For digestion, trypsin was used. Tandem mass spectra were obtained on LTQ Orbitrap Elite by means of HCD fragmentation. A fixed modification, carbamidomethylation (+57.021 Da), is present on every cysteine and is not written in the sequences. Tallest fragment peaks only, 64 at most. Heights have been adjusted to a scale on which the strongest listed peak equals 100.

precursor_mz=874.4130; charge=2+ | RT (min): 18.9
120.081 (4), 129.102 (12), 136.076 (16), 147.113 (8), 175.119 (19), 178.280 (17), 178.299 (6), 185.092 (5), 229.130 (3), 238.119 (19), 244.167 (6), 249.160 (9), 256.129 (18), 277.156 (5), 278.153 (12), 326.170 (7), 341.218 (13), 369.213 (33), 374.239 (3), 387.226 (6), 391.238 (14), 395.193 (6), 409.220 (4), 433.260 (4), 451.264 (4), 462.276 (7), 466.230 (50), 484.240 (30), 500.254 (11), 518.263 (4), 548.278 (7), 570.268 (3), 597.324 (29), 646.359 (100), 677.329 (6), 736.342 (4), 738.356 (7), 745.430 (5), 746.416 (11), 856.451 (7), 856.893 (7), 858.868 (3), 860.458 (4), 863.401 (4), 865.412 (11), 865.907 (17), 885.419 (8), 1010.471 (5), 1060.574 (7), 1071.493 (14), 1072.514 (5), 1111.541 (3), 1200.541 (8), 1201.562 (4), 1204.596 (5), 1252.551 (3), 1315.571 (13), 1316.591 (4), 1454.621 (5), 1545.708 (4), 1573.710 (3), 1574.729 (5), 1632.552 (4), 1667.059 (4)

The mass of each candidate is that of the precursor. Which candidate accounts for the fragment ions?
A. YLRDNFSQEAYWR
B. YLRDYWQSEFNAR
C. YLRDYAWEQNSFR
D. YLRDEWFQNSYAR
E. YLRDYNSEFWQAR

D
Matched fragment ions of the b and y series: 8 for A, 8 for B, 9 for C, 16 for D and 8 for E.

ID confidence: 99%
Labelled peaks: 175.119 [y1] | 865.907 [precursor-NH3²⁺] | 136.076 [imm(Y)] | 1071.493 [y8] | 1315.571 [y10] | 865.412 [precursor-H2O²⁺] | 249.160 [a2] | 885.419 [y7] | 1200.541 [y9] | 738.356 [y6] | 548.278 [b4] | 677.329 [b5] | 1010.471 [b7] | 1454.621 [y11-NH3] | 277.156 [b2] | 1545.708 [a12] | 409.220 [y3] | 863.401 [b6] | 433.260 [b3] | 120.081 [imm(F)] | 736.342 [y11²⁺] | 1573.710 [b12] | 1252.551 [b9] | 229.130 [y2-NH3]
Probable second peptide in the scan: AMDQEITVNPQFVQK/2 at m/z 874.44, with 147.113 [y1] | 374.239 [y3] | 746.416 [y6] | 860.458 [y7] | 1060.574 [y9]